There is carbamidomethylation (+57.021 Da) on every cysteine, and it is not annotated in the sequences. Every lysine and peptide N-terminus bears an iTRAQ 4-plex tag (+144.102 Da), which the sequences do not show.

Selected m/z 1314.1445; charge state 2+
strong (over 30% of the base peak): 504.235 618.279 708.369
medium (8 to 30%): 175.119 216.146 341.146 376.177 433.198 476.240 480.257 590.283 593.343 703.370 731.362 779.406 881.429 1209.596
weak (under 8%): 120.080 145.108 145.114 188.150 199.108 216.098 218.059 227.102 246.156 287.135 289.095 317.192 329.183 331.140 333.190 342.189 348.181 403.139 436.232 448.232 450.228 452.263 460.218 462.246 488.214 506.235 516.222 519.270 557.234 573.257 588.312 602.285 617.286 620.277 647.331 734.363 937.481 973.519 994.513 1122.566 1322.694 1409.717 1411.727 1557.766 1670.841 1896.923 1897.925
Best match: ACGANLPENFSISQIFSQAMAAR
Posterior probability: 0.99
PTMs: only the fixed ones
Theoretical neutral mass: 2626.2754 Da
Precursor error: -0.4 ppm
Cleavages seen: 20 of 22
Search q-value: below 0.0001
Organism: Mus musculus
Order not fixed by the main ion series: P7-E8, N9-F10
Peaks accounted for:
120.08	immonium F
145.11	intact tag
175.12	y1
188.15	a1
199.11	internal-PE-CO
216.10	internal-SQ
216.15	b1
218.06	internal-CG
227.10	internal-PE
246.16	y2
287.14	internal-SQA
289.10	internal-CGA
317.19	y3
329.18	internal-ISQ
341.15	internal-PEN
348.18	a2
376.18	b2
403.14	internal-CGAN
433.20	b3
448.23	y4
476.24	a4
488.21	internal-PENF
504.24	b4
519.27	y5
590.28	a5
618.28	b5
647.33	y6
703.37	a6
731.36	b6
734.36	y7
881.43	y8
994.51	y9
1122.57	y10
1209.60	y11
1322.69	y12
1409.72	y13
1670.84	y15
1896.92	y17
1897.93	y17 M+1

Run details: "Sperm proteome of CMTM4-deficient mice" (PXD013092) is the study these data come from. Sampled organism(s): Mus musculus. The digesting enzyme was trypsin. Instrument | Q Exactive.